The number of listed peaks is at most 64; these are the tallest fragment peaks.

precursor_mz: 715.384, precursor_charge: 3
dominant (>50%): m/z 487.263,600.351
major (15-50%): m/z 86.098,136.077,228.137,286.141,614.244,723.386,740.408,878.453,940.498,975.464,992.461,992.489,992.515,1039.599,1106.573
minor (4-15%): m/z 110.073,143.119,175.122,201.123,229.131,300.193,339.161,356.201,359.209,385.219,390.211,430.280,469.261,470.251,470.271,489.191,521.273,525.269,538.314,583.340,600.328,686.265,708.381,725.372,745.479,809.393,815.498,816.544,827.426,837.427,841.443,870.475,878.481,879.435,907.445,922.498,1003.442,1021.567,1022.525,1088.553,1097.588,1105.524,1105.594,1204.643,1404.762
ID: GIDVQQVSLVINYDLPTNR
How sure: 0.99
Molecular formula: C94H154N26O31
Intensity explained: 58%
Backbone bonds with an ion: 12 of 18
Stretches of unproven order: G1-D3, Q5-V7, Y13-D14, T17-N18
Peak annotations:
ion	m/z
y1	175.122
y3	390.211
y4	487.263
y5	600.351
y7	878.453
y8	992.489
y9	1105.594
y10	1204.643
y12	1404.762
b3	286.141
b4	385.219
b7	740.408
b8	827.426
b9	940.498
b10	1039.599
y4-18	469.261
y8-17	975.464
y9-17	1088.553
b7-17	723.386
b9-18	922.498
b10-18	1021.567
a2	143.119
internal SL	201.123
internal VQ	228.137
internal VSL	300.193
Imm-L/I	86.098
Imm-Y	136.077

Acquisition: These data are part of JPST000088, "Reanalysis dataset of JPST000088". The sample derives from Homo sapiens. Enzymatic digestion was performed using trypsin. These spectra were measured on TripleTOF 5600.